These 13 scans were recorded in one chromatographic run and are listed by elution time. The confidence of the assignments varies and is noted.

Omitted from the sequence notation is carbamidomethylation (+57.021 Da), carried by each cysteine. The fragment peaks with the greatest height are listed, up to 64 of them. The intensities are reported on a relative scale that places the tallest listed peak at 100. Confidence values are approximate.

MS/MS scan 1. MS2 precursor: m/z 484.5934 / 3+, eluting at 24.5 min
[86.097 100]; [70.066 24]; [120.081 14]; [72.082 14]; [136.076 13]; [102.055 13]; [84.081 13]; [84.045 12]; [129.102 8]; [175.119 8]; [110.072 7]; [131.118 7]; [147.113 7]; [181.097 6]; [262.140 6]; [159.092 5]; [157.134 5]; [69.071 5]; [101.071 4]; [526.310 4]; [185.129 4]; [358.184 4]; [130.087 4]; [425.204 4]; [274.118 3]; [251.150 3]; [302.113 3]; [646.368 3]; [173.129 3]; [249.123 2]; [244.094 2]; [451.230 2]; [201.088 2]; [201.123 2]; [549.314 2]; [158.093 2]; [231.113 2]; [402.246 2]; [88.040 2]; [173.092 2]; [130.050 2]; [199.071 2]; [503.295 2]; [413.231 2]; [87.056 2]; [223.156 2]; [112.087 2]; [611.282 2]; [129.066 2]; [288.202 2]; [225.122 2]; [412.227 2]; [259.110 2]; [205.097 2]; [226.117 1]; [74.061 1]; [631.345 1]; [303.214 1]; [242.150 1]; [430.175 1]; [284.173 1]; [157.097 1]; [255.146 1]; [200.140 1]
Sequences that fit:
#1 HLEALEGAQTNLR (low)
Measured neutral mass: 1450.758 Da
Fragment annotation:
m/z 74.061: imm T
m/z 84.045: imm E-H2O
m/z 86.097: imm L/I
m/z 87.056: imm N
m/z 101.071: imm Q
m/z 102.055: imm E
m/z 110.072: imm H
m/z 112.087: imm R-NH3
m/z 158.093: y1-NH3
m/z 175.119: y1
m/z 223.156: a2
m/z 226.117: b4++
m/z 251.150: b2
m/z 288.202: y2
m/z 402.246: y3
m/z 451.230: b4
m/z 503.295: y4
m/z 631.345: y5

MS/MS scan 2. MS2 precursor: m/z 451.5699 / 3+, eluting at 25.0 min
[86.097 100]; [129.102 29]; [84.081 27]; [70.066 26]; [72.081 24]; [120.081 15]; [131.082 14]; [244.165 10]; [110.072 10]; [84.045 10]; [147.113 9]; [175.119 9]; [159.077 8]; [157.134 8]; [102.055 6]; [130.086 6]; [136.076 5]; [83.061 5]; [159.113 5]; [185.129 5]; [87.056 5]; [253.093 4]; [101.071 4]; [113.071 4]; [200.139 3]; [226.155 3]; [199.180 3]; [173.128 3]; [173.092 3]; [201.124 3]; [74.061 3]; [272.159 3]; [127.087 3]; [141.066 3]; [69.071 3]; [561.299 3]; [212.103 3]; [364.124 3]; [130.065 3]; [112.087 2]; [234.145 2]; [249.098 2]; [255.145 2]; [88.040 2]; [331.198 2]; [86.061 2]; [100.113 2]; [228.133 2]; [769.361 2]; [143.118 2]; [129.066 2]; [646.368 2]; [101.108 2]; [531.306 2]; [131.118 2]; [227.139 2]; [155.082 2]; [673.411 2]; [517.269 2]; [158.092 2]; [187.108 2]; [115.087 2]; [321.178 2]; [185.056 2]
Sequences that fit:
#1 ASALIQHDWSPK (high)
Mods: none
Elemental formula: C61H93N17O18
Theoretical neutral mass: 1351.6884 Da
Measured neutral mass: 1351.688 Da
Fragment annotation:
m/z 70.066: imm P
m/z 74.061: y1++
m/z 84.045: imm Q-NH3
m/z 84.081: imm K-NH3
m/z 86.097: imm L/I
m/z 88.040: imm D
m/z 101.071: imm Q
m/z 101.108: imm K
m/z 110.072: imm H
m/z 129.102: y1-H2O
m/z 130.086: y1-NH3
m/z 131.082: a2
m/z 141.066: b2-H2O
m/z 147.113: y1
m/z 157.134: int AL-CO
m/z 159.077: b2
m/z 185.129: int AL
m/z 212.103: b3-H2O
m/z 226.155: y2-H2O
m/z 227.139: y2-NH3
m/z 244.165: y2
m/z 253.093: int HD
m/z 272.159: int SAL
m/z 331.198: y3
m/z 769.361: y6

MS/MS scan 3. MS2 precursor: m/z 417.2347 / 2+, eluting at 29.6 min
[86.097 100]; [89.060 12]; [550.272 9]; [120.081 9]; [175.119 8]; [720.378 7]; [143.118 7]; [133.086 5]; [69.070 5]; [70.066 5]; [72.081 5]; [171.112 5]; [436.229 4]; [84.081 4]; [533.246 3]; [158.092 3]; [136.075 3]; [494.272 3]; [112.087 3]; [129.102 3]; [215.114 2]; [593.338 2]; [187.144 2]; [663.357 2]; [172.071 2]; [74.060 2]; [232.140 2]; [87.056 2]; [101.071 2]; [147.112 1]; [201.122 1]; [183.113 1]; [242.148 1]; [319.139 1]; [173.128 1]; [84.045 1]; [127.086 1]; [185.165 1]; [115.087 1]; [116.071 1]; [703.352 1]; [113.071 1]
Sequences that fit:
#1 IGINGFGR (high)
Mods: none
Elemental formula: C37H60N12O10
Theoretical neutral mass: 832.4555 Da
Measured neutral mass: 832.455 Da
Fragment annotation:
m/z 86.097: imm L/I
m/z 87.056: imm N
m/z 112.087: imm R-NH3
m/z 120.081: imm F
m/z 143.118: a2
m/z 158.092: y1-NH3
m/z 171.112: b2
m/z 172.071: int NG
m/z 175.119: y1
m/z 215.114: y2-NH3
m/z 232.140: y2
m/z 319.139: int NGF
m/z 436.229: y4
m/z 533.246: y5-NH3
m/z 550.272: y5
m/z 663.357: y6
m/z 703.352: y7-NH3
m/z 720.378: y7

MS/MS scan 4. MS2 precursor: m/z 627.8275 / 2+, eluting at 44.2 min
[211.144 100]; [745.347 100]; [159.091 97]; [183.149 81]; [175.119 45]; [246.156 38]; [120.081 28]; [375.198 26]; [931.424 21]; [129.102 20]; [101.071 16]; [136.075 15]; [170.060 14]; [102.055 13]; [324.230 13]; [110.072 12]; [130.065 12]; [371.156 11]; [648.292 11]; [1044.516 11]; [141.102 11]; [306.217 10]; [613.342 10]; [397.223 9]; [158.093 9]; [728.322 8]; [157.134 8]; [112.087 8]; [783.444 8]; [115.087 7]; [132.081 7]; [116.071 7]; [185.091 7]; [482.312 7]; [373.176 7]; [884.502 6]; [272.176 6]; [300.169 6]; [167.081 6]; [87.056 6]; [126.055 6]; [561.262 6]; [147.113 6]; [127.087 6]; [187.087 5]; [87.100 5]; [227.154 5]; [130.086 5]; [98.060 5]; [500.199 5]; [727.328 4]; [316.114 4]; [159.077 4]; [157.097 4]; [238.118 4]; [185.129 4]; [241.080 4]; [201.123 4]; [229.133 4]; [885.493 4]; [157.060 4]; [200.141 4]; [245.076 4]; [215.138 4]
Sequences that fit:
#1 LPLWPSADEAR (very high)
Mods: none
Elemental formula: C57H87N15O17
Theoretical neutral mass: 1253.6404 Da
Measured neutral mass: 1253.640 Da
Fragment annotation:
m/z 102.055: imm E
m/z 112.087: imm R-NH3
m/z 157.097: int PS-CO
m/z 158.093: y1-NH3
m/z 159.077: int SA
m/z 159.091: imm W
m/z 167.081: int PS-H2O
m/z 175.119: y1
m/z 183.149: a2
m/z 185.091: int PS
m/z 211.144: b2
m/z 229.133: y2-NH3
m/z 245.076: int DE
m/z 246.156: y2
m/z 272.176: int LW-CO
m/z 300.169: int LW
m/z 306.217: b3-H2O
m/z 316.114: int ADE
m/z 324.230: b3
m/z 371.156: int PSAD
m/z 373.176: y7++
m/z 375.198: y3
m/z 397.223: int PLW
m/z 500.199: int PSADE
m/z 561.262: y5
m/z 648.292: y6
m/z 728.322: y7-NH3
m/z 745.347: y7
m/z 931.424: y8
m/z 1044.516: y9

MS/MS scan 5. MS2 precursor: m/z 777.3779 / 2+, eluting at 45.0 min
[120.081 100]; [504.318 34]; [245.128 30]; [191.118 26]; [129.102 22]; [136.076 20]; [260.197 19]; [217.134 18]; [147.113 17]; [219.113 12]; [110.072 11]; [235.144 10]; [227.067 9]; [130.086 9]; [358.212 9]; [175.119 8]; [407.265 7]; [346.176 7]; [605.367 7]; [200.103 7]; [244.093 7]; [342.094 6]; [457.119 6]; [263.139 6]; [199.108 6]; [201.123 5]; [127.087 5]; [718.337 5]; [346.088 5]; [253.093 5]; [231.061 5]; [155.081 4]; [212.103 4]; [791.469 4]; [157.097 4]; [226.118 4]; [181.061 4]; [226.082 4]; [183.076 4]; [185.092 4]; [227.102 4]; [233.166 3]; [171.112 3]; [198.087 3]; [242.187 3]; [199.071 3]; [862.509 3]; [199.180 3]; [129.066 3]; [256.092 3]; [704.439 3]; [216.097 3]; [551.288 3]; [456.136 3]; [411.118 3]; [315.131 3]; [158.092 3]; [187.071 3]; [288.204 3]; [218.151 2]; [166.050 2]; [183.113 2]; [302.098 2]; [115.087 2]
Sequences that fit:
#1 FAQDDDASVTPFLK (very high)
Mods: none
Elemental formula: C70H104N16O24
Theoretical neutral mass: 1552.7409 Da
Measured neutral mass: 1552.741 Da
Fragment annotation:
m/z 120.081: imm F
m/z 129.102: y1-H2O
m/z 130.086: y1-NH3
m/z 147.113: y1
m/z 171.112: int TP-CO
m/z 183.113: int VT-H2O
m/z 187.071: int DA
m/z 191.118: a2
m/z 199.108: int TP
m/z 200.103: int AQ
m/z 201.123: int VT
m/z 216.097: int QD-CO
m/z 217.134: int PF-CO
m/z 219.113: b2
m/z 231.061: int DD
m/z 242.187: y2-H2O
m/z 244.093: int QD
m/z 245.128: int PF
m/z 260.197: y2
m/z 302.098: int DDA
m/z 315.131: int AQD
m/z 346.088: int DDD
m/z 346.176: int TPF
m/z 358.212: int PFL
m/z 407.265: y3
m/z 504.318: y4
m/z 605.367: y5
m/z 704.439: y6
m/z 791.469: y7
m/z 862.509: y8

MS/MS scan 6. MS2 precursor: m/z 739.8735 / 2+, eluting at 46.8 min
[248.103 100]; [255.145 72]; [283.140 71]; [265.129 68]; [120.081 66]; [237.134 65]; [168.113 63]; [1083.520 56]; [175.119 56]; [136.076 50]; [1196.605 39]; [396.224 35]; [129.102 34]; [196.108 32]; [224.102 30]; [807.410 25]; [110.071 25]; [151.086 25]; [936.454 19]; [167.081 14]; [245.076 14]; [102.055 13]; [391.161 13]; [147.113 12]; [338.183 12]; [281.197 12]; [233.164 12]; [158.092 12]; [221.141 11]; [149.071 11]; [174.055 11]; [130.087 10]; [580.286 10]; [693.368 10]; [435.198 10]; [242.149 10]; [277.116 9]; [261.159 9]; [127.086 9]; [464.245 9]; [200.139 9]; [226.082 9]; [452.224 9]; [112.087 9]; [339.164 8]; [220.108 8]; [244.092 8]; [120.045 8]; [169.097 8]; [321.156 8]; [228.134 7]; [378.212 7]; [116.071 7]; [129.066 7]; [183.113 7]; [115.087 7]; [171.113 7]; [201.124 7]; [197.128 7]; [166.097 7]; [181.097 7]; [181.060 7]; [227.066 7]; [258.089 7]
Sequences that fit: unidentified
Measured neutral mass: 1477.732 Da

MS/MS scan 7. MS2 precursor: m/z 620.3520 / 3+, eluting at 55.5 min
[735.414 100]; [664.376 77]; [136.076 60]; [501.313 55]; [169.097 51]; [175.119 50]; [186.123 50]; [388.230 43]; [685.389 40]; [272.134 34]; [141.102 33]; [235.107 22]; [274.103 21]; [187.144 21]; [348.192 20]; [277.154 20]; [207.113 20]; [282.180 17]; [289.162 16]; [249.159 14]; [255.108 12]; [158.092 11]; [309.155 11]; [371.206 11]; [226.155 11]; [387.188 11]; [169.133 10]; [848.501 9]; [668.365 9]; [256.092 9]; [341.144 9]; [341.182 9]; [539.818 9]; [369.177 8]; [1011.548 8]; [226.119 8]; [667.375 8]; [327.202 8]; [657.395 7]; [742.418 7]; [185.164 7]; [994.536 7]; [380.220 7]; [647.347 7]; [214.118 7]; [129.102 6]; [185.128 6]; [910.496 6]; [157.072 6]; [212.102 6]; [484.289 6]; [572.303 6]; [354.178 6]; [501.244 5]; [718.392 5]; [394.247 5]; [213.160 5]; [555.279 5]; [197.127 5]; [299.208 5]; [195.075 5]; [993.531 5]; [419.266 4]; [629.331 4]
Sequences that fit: unknown
Measured neutral mass: 1858.034 Da

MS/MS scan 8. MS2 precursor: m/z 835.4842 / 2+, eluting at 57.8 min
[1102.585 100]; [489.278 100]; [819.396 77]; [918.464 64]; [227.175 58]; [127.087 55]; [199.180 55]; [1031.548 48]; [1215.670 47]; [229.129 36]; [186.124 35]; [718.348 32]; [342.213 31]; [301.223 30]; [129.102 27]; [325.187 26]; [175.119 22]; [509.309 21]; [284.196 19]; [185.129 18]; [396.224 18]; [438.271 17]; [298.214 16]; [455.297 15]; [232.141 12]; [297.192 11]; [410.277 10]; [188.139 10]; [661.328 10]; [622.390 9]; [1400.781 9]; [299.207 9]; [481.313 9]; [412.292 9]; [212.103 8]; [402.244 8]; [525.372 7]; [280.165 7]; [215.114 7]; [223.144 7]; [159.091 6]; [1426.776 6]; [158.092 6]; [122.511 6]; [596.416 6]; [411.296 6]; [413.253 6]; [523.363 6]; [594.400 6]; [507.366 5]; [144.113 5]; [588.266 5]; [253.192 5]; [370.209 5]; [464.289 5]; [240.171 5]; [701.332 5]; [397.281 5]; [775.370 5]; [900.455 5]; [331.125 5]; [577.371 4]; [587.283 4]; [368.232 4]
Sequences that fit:
#1 LRGKVALITGGDSGIGR (high)
Mods: none
Elemental formula: C71H128N24O22
Theoretical neutral mass: 1668.9635 Da
Measured neutral mass: 1668.954 Da
Fragment annotation:
m/z 158.092: y1-NH3
m/z 175.119: y1
m/z 215.114: y2-NH3
m/z 232.141: y2
m/z 284.196: int VAL
m/z 298.214: int ALI
m/z 299.207: int KVA
m/z 331.125: int TGGD
m/z 397.281: int VALI
m/z 402.244: y4
m/z 412.292: int KVAL
m/z 489.278: y5
m/z 587.283: y6-NH3
m/z 661.328: y7
m/z 718.348: y8
m/z 819.396: y9
m/z 1215.670: y13
m/z 1400.781: y15

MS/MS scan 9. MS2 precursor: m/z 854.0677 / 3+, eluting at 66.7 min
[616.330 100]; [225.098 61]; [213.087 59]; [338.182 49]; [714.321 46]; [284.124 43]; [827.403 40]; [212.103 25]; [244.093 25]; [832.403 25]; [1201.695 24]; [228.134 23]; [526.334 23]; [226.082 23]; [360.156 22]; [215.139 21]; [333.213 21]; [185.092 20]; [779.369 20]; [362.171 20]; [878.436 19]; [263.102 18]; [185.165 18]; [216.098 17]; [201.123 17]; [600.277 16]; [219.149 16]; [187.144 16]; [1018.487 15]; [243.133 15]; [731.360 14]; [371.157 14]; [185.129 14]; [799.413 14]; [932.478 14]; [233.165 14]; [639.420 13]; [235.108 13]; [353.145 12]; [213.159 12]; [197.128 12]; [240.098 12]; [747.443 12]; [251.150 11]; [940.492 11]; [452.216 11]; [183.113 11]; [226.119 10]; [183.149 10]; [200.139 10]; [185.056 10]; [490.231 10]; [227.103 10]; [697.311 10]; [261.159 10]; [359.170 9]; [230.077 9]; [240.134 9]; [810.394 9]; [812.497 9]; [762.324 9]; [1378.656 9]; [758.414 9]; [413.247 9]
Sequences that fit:
#1 SHLFDNIINEPDFWTDPADSVK (very high)
Mods: none
Elemental formula: C116H166N28O38
Theoretical neutral mass: 2559.1918 Da
Measured neutral mass: 2559.181 Da
Fragment annotation:
m/z 225.098: b2
m/z 243.133: b4++
m/z 284.124: int DPA
m/z 333.213: y3
m/z 338.182: b3
m/z 360.156: int PDF
m/z 371.157: int PADS
m/z 490.231: int LFDN
m/z 600.277: b5
m/z 616.330: y6
m/z 714.321: b6
m/z 731.360: y7
m/z 779.369: y20+++
m/z 799.413: a7
m/z 827.403: b7
m/z 832.403: y8
m/z 940.492: b8
m/z 1018.487: y9

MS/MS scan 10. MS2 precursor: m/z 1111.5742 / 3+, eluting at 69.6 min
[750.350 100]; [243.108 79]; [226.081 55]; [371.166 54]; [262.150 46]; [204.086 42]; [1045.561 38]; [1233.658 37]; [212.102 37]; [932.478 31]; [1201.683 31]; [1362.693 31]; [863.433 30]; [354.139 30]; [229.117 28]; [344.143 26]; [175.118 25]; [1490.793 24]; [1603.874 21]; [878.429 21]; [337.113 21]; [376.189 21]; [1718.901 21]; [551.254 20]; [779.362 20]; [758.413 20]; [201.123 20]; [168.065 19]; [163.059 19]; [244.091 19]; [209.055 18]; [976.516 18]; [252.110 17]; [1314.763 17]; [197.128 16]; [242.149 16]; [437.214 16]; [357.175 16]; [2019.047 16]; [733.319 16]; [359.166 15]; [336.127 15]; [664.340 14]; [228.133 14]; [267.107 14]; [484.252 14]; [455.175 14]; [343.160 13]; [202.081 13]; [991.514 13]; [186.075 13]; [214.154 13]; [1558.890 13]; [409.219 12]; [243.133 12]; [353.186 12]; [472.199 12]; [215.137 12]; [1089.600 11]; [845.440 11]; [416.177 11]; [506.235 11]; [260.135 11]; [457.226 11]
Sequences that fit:
#1 NQQLQDLDIFVNSVDIKEGSLLLPNYNSR (moderate)
#2 NQQLQDLDLFVNSVDLKEGSLLLPNYNSR (very low)
I/L variants: identical fragment masses.
Measured neutral mass: 3331.701 Da
Fragment annotation, taking the likeliest candidate:
m/z 175.118: y1
m/z 201.123: int SL
m/z 202.081: int NS
m/z 212.102: int PN
m/z 214.154: int QL-CO
m/z 226.081: b2-NH3
m/z 229.117: int DL
m/z 242.149: int QL
m/z 243.108: b2
m/z 244.091: int QD
m/z 262.150: y2
m/z 344.143: int DLD
m/z 354.139: b3-NH3
m/z 357.175: int LQD
m/z 359.166: y3-NH3
m/z 371.166: b3
m/z 376.189: y3
m/z 416.177: int NSVD
m/z 457.226: int DLDI
m/z 472.199: int QDLD
m/z 484.252: b4
m/z 733.319: y6-NH3
m/z 750.350: y6
m/z 863.433: y7
m/z 976.516: y8
m/z 1089.600: y9
m/z 1233.658: y11
m/z 1362.693: y12
m/z 1490.793: y13
m/z 1603.874: y14
m/z 1718.901: y15
m/z 2019.047: y18

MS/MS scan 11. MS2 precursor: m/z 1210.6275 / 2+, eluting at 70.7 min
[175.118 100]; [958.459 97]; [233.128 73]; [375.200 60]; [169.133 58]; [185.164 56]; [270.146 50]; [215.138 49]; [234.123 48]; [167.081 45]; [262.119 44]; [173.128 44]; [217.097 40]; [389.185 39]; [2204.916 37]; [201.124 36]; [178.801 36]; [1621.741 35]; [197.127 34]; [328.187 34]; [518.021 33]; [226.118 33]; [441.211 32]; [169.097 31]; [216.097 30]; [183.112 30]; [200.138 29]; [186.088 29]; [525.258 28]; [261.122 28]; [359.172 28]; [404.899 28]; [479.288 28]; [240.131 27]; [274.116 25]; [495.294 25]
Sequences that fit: no confident match
Measured neutral mass: 2419.240 Da

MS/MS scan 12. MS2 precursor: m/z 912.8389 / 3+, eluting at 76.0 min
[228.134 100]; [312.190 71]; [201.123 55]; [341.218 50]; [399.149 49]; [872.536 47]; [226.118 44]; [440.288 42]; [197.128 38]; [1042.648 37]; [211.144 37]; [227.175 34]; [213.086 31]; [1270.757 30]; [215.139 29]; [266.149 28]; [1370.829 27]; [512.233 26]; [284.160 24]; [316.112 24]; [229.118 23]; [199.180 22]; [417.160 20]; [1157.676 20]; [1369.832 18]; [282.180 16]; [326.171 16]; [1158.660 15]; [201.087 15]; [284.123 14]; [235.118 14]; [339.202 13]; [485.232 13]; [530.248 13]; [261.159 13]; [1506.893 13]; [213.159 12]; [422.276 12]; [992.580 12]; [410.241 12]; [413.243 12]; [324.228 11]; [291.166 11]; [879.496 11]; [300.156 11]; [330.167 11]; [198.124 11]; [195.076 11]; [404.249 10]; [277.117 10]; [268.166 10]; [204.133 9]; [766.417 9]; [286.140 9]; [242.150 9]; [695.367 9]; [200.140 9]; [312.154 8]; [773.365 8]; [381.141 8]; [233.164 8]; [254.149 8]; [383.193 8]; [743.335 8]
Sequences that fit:
#1 DLPVSIFESELHVIDGIPQLIFVR (high)
Mods: none
Elemental formula: C128H202N30O36
Theoretical neutral mass: 2735.4898 Da
Measured neutral mass: 2735.495 Da
Fragment annotation:
m/z 201.123: a2
m/z 229.118: b2
m/z 326.171: b3
m/z 872.536: y7
m/z 1042.648: y9
m/z 1157.676: y10
m/z 1270.757: y11
m/z 1369.832: y12
m/z 1370.829: y12 M+1
m/z 1506.893: y13

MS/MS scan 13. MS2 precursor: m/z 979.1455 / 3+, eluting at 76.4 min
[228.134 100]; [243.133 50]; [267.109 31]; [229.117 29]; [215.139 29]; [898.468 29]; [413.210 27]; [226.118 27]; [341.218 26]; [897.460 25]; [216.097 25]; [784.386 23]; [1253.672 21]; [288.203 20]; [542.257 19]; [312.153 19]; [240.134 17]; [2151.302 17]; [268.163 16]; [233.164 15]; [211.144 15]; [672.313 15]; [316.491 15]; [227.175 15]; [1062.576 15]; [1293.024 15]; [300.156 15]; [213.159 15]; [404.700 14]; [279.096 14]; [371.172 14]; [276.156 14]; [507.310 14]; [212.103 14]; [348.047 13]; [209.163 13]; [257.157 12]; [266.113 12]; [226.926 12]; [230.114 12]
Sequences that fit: no peptide assigned
Measured neutral mass: 2934.415 Da

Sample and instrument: Proteolysis was carried out with trypsin. MS/MS fragmentation: HCD.